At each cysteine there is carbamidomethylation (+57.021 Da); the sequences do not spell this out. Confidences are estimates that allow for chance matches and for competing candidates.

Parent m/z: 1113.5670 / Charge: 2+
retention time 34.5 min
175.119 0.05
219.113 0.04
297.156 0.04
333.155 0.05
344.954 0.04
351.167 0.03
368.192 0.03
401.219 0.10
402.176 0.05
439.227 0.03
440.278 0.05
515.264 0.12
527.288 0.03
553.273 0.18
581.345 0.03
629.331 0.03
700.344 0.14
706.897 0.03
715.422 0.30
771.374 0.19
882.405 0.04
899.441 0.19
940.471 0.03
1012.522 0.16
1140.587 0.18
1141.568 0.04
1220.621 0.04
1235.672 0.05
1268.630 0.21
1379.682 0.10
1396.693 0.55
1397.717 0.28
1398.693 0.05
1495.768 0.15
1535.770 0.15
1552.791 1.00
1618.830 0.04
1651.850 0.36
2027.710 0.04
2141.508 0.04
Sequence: [+42.0106]-FANSLVGVQQQLQAFNTYR
Est. probability: 99%
PTMs: acetylation on the N-terminus
Monoisotopic mass: 2225.1229 Da
Share of listed intensity explained: 72%
Bond coverage: 13 of 18
Protein match: Spectrin beta chain, non-erythrocytic 1 (SPTBN1, Q01082)
Position in protein: 330-348
Neutral mass: 2225.119 Da
Order not shown by the fragments: F1-L5, T17-Y18
What each peak is:
- 175.12: y1
- 219.11: internal AF
- 333.16: internal AFN
- 439.23: y3
- 553.27: y4
- 700.34: y5
- 771.37: y6
- 882.41: y7-NH3
- 899.44: y7
- 940.47: b9-H2O
- 1012.52: y8
- 1140.59: y9
- 1268.63: y10
- 1379.68: y11-NH3
- 1396.69: y11
- 1495.77: y12
- 1535.77: y13-NH3
- 1552.79: y13
- 1651.85: y14

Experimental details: Biological source: Homo sapiens. Experimental condition: run type: fraction series; strain: Hep3B; material: cells; health: hepatocellular carcinoma; method: Q Exactive, data-dependent LC-MS/MS; fraction: fraction 21. Which fragmentation method? HCD.